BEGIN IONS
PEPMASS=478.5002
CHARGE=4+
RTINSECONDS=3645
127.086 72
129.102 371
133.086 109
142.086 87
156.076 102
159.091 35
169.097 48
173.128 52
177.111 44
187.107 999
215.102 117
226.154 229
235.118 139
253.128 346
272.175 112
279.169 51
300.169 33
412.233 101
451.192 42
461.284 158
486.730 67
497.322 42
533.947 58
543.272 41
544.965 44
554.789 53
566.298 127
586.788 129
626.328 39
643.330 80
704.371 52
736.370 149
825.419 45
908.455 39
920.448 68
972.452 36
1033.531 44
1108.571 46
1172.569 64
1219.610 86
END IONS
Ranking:
1) DVPKWISIM(ox)TERSVPH | 99%
Mods: oxidation on M9
Molecular formula: C85H135N23O25S
Precursor error: -0.2 ppm
Intensity explained: 71%
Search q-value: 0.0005
Neutral mass: 1909.972 Da
Residues the ladder does not order: D1-V2, T10-V14
What each peak is:
| m/z | ion |
|---|---|
| 156.08 | y1 |
| 253.13 | y2 |
| 825.42 | y7 |
| 972.45 | y8 |
| 486.73 | y8 2+ |
| 543.27 | y9 2+ |
| 1172.57 | y10 |
| 586.79 | y10 2+ |
| 643.33 | y11 2+ |
| 736.37 | y12 2+ |
| 533.95 | y13 3+ |
| 566.30 | y14 3+ |
| 215.10 | b2 |
| 626.33 | b5 |
| 235.12 | y2-H2O |
| 908.46 | y8-CH4SO |
| 1108.57 | y10-CH4SO |
| 554.79 | y10-CH4SO 2+ |
| 704.37 | y12-CH4SO 2+ |
| 187.11 | a2 |
| 226.15 | PK internal |
| 272.18 | WI-CO internal |
| 300.17 | WI internal |
| 412.23 | PKW internal |
| 159.09 | immonium W |

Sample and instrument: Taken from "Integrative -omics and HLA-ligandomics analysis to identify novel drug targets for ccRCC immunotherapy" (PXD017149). The sample was taken from Homo sapiens. Peptides analyzed as is, no protease digest. The fragmentation method was HCD, and the measurements were made on LTQ Orbitrap.